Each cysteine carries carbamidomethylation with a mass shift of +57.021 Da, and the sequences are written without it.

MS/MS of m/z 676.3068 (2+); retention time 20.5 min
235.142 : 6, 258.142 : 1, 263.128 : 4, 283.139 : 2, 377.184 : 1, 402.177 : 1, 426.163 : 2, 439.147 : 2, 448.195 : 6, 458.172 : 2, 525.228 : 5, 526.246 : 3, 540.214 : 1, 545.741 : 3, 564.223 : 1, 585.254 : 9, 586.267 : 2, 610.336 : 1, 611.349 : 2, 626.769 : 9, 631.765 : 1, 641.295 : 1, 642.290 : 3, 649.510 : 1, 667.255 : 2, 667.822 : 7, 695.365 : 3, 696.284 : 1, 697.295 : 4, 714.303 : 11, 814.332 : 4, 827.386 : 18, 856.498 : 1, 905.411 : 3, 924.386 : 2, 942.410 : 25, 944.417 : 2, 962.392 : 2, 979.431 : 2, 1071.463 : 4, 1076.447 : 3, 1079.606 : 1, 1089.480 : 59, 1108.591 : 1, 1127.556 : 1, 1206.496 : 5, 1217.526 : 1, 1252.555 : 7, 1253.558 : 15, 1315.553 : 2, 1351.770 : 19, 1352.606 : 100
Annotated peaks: 1089.480 = y9 | 942.410 = y8 | 827.386 = y7 | 714.303 = y6 | 626.769 = y10 2+ | 585.254 = y5 | 1252.555 = y10 | 235.142 = a2 | 448.195 = y4 | 525.228 = b4 | 1071.463 = y9-H2O | 1076.447 = b9 | 924.386 = y8-H2O | 426.163 = internal YFD | 696.284 = y6-H2O | 258.142 = y2-H2O
Plausible peptides:
  VYFDIEHGDEK [0.99]
Modifications: none | Molecular formula: C61H86N14O21 | Monoisotopic mass: 1350.6092 Da | Explained intensity: 44% | Bonds covered: 8 of 10

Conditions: Taxonomy: Periconia digitata. Sample conditions: strain: Y3 (CNCM I-4278); material: mycelium. Enzymatic digestion was performed using trypsin. Instrument: timsTOF Pro.